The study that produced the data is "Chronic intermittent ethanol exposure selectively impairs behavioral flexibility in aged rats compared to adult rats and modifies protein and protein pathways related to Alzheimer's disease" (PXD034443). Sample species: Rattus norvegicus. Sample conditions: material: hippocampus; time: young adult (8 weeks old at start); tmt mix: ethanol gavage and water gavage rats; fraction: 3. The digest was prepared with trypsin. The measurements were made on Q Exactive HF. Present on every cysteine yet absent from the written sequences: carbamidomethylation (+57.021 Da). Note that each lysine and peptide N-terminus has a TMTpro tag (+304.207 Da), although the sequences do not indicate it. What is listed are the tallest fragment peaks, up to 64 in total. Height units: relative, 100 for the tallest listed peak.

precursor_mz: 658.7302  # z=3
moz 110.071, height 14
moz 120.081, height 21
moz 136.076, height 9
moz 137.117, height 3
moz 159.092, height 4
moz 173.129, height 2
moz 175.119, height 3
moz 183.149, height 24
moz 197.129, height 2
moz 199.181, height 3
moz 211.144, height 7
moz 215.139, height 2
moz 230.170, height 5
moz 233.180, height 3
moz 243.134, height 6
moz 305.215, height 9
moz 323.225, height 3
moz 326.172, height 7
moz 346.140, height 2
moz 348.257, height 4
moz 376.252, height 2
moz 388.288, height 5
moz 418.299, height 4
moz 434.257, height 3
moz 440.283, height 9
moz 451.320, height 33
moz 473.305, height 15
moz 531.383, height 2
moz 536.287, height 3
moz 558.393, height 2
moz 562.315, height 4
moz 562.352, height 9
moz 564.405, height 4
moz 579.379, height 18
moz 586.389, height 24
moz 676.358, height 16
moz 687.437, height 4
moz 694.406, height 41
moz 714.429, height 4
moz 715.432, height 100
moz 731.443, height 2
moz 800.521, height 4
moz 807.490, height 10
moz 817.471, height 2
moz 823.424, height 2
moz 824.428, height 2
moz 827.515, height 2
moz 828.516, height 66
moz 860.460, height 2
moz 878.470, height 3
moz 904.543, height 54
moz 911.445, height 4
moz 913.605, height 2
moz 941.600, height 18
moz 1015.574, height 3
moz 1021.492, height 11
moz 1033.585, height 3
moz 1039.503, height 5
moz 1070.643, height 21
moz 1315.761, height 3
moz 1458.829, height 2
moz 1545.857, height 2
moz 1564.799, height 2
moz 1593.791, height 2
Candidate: PALELLEPIDQK
P(correct): 0.99
Other candidates: none
Mods: only the fixed ones | Error: -0.3 ppm | Matched intensity: 73% | Cleavages seen: 10 of 11 | Source protein: Rab GDP dissociation inhibitor alpha (Gdi1, P50398) | Specificity: one end was not made by the enzyme | Residues whose order the peaks leave open: P1-A2
Peak assignments:
ion	m/z
b(4)	715.43
b(5)	828.52
y(5)	904.54
y(3)	694.41
y(1)	451.32
internal PI-CO	183.15
b(3)	586.39
b(7)	1070.64
y(2)	579.38
b(6)	941.60
b(2)	473.31
y(4)	807.49
tag ion	305.22
y(2)-NH3	562.35
internal PI	211.14
internal PID	326.17
internal LE	243.13
a(5)	800.52
a(4)	687.44
y(6)	1033.59
y(6)-H2O	1015.57
a(3)	558.39
internal LE-CO	215.14
a(6)	913.61